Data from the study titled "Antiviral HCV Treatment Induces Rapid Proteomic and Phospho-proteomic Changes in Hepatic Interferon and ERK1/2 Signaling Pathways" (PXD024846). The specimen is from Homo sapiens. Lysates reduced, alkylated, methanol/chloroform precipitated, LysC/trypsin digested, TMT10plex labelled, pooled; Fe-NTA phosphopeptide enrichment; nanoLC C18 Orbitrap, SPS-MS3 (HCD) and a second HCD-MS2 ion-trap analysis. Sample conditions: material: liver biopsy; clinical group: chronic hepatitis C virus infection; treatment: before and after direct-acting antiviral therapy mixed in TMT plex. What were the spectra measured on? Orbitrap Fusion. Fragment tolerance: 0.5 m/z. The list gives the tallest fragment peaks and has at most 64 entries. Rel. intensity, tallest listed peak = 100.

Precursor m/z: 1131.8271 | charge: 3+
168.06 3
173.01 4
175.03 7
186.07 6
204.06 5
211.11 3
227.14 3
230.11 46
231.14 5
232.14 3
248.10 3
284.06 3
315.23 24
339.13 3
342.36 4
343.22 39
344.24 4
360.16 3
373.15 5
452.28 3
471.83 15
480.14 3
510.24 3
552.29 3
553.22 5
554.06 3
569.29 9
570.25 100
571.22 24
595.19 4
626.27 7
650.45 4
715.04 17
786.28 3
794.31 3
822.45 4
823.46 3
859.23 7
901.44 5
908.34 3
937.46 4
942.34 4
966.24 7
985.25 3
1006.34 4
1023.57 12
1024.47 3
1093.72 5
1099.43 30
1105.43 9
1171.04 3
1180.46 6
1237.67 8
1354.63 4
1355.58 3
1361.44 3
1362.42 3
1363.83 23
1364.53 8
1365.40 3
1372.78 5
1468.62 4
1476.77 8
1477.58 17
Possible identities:
- [TMT6plex]-LPEGPVDS[Phospho]EDDEEEDEEIDRTDPLQGR (confidence 99%)
Modified residues: a TMT 6/10/11-plex tag on the N-terminus and phosphorylation on S8
Monoisotopic mass: 3392.4620 Da
Precursor mass error: -0.7 ppm
Intensity explained: 59%
Protein match: Rap guanine nucleotide exchange factor 6 (RAPGEF6, Q8TEU7)
Location: 223-249
Species: Homo sapiens
Annotation: 570.25 = y5 | 343.22 = b1 | 1099.43 = precursor-H3PO4^3+ | 315.23 = a1 | 571.22 = y5 13C | 715.04 = y12^2+ or y18-H2O^3+ | 1477.58 = y25^2+ | 471.83 = y8^2+ | 1023.57 = y17^2+ | 569.29 = b3 | 1364.53 = y24-H3PO4^2+ | 1237.67 = y21-H3PO4^2+ | 626.27 = b4 | 175.03 = y1 | 901.44 = y15^2+ | 822.45 = b6 | 937.46 = b7 | 650.45 = y11^2+ | 786.28 = y7 | 823.46 = b6 13C | 360.16 = y3